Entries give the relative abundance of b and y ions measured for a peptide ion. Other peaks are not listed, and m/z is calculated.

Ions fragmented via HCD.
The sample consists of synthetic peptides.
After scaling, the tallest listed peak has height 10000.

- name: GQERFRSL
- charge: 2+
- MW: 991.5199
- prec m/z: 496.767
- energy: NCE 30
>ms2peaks
387.704 | 10000 <b(6)++>
339.706 | 8887 <y(5)++>
186.087 | 6665 <b(2)>
522.303 | 4443 <y(4)>
219.134 | 3333 <y(2)>
431.220 | 3333 <b(7)++>
471.231 | 3333 <b(4)>
404.227 | 2222 <y(6)++>
132.102 | 1111 <y(1)>
375.235 | 1111 <y(3)>
774.401 | 1111 <b(6)>
$$$$

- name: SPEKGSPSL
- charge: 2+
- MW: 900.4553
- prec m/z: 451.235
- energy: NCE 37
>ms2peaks
132.102 | 10000 <y(1)>
586.283 | 10000 <b(6)>
185.092 | 7900 <b(2)>
316.187 | 6001 <y(3)>
499.251 | 5698 <b(5)>
342.172 | 3701 <b(7)++>
219.134 | 3101 <y(2)>
314.135 | 3000 <b(3)>
683.336 | 2600 <b(7)>
442.230 | 2500 <b(4)>
717.378 | 2300 <y(7)>
407.719 | 2100 <y(8)++>
588.335 | 1700 <y(6)>
770.368 | 1500 <b(8)>
$$$$

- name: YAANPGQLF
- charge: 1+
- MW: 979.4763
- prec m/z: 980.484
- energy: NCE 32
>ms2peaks
561.303 | 10000 <y(5)>
235.108 | 2700 <b(2)>
420.188 | 1700 <b(4)>
306.145 | 1500 <b(3)>
574.262 | 1100 <b(6)>
166.086 | 1000 <y(1)>
279.170 | 800 <y(2)>
517.241 | 800 <b(5)>
407.229 | 600 <y(3)>
675.346 | 600 <y(6)>
702.321 | 600 <b(7)>
815.405 | 600 <b(8)>
$$$$

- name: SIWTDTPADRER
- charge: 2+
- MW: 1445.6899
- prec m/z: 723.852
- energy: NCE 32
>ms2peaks
422.717 | 10000 <y(7)++>
623.794 | 2600 <y(10)++>
175.119 | 2100 <y(1)>
460.263 | 1899 <y(3)>
201.123 | 1200 <b(2)>
743.379 | 900 <y(6)>
844.427 | 800 <y(7)>
304.162 | 700 <y(2)>
680.336 | 600 <y(11)++>
480.231 | 500 <y(8)++>
959.454 | 500 <y(8)>
372.193 | 400 <y(6)++>
387.203 | 400 <b(3)>
704.325 | 400 <b(6)>
1060.502 | 400 <y(9)>
1272.585 | 400 <b(11)>
$$$$

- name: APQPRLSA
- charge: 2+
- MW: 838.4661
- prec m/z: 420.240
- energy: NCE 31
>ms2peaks
543.325 | 10000 <y(5)>
671.383 | 3601 <y(6)>
384.722 | 2600 <y(7)++>
169.097 | 800 <b(2)>
768.436 | 800 <y(7)>
297.156 | 300 <b(3)>
446.272 | 300 <y(4)>
177.087 | 100 <y(2)>
$$$$